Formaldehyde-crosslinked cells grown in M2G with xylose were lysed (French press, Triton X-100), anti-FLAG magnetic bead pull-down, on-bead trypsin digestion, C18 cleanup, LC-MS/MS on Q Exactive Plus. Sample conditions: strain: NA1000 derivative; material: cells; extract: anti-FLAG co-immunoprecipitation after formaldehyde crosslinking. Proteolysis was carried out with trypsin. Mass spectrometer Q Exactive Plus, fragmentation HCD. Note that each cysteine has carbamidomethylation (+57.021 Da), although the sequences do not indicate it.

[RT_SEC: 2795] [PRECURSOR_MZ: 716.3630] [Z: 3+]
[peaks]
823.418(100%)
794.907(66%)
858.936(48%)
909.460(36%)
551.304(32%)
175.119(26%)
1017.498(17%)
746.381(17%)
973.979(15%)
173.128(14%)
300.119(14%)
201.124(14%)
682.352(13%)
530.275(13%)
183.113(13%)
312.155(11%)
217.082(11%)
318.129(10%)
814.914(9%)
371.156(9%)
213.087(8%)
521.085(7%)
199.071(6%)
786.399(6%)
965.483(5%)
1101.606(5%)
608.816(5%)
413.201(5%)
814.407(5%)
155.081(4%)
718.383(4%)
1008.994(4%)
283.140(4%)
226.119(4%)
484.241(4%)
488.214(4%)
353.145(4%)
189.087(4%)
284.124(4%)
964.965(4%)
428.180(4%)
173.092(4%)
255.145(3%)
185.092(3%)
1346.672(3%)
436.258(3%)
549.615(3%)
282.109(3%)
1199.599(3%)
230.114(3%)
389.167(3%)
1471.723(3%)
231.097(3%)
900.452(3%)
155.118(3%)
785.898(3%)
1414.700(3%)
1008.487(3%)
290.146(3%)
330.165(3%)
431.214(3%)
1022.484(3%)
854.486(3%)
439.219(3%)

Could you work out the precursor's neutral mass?
2146.067 Da, from (m/z − 1.00728) × 3.

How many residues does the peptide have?
The peptide has 20 residues.

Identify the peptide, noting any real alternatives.
1) LSETAGPGAFDTEIQALRDR [firm, 99%]

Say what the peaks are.
  155.08 int. GP
  173.09 int. TA
  173.13 a_2
  175.12 y_1
  183.11 b_2-H2O
  189.09 int. SE-CO
  199.07 int. SE-H2O
  201.12 b_2
  213.09 int. ET-H2O
  217.08 int. SE
  226.12 int. AGP
  230.11 int. TAG
  231.10 int. ET
  283.14 int. AGPG
  290.15 y_2
  300.12 int. SET-H2O
  312.16 b_3-H2O
  318.13 int. SET
  330.17 b_3
  389.17 int. SETA
  413.20 b_4-H2O
  431.21 b_4
  436.26 y_7 2+
  484.24 b_5-H2O
  488.21 int. PGAFD
  551.30 y_9 2+
  608.82 y_10 2+
  682.35 y_11 2+
  746.38 y_13 2+
  785.90 y_14-H2O 2+
  786.40 y_14-NH3 2+
  794.91 y_14 2+
  814.41 y_15-H2O 2+
  814.91 y_15-H2O 2+ isotope
  823.42 y_15 2+
  854.49 y_7-NH3
  858.94 y_16 2+
  900.45 y_17-H2O 2+
  909.46 y_17 2+
  973.98 y_18 2+
  1008.49 y_19-H2O 2+
  1008.99 y_19-NH3 2+
  1017.50 y_19 2+
  1101.61 y_9
  1199.60 y_10-NH3
  1346.67 y_11-NH3